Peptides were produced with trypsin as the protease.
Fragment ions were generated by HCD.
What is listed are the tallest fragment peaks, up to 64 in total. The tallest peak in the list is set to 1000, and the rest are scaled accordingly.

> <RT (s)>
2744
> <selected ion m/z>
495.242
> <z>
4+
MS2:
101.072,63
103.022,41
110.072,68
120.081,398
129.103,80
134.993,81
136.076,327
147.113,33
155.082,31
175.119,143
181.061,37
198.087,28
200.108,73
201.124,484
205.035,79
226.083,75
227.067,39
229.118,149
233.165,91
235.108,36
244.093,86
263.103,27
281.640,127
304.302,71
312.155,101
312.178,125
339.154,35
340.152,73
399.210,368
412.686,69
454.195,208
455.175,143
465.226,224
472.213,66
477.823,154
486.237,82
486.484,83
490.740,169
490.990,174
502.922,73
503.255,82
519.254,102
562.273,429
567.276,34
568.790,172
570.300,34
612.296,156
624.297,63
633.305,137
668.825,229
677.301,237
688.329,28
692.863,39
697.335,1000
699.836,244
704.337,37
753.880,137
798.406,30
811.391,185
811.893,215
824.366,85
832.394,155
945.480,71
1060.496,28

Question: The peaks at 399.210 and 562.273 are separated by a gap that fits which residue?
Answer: The match is tyrosine (Y): gap 163.063, residue mass 163.063.

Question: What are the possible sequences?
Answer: {"QDIDLGAGREVFDYSHR": "99%"}

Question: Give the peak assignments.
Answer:
| m/z | ion |
|---|---|
| 175.119 | y1 |
| 312.178 | y2 |
| 399.210 | y3 |
| 200.108 | y3++ |
| 562.273 | y4 |
| 281.640 | y4++ |
| 677.301 | y5 |
| 339.154 | y5++ |
| 824.366 | y6 |
| 412.686 | y6++ |
| 633.305 | y10++ |
| 668.825 | y11++ |
| 697.335 | y12++ |
| 465.226 | y12+++ |
| 753.880 | y13++ |
| 502.922 | y13+++ |
| 811.391 | y14++ |
| 244.093 | b2 |
| 688.329 | y12-H2O++ |
| 226.083 | b2-H2O |
| 227.067 | b2-NH3 |
| 340.152 | b3-NH3 |
| 454.195 | b4-H2O |
| 455.175 | b4-NH3 |
| 567.276 | b5-H2O |
| 624.297 | b6-H2O |
| 519.254 | b10-H2O++ |
| 568.790 | b11-H2O++ |
| 699.836 | b13-H2O++ |
| 101.072 | a1 |
| 490.740 | precursor-H2O++++ |
| 490.990 | precursor-NH3++++ |
| 201.124 | int(DI-CO) |
| 229.118 | int(DI) |
| 235.108 | int(FD-CO) |
| 263.103 | int(FD) |
| 110.072 | H immonium |
| 120.081 | F immonium |
| 136.076 | Y immonium |
| 503.255 | y13+++ isotope |
| 811.893 | y14++ isotope |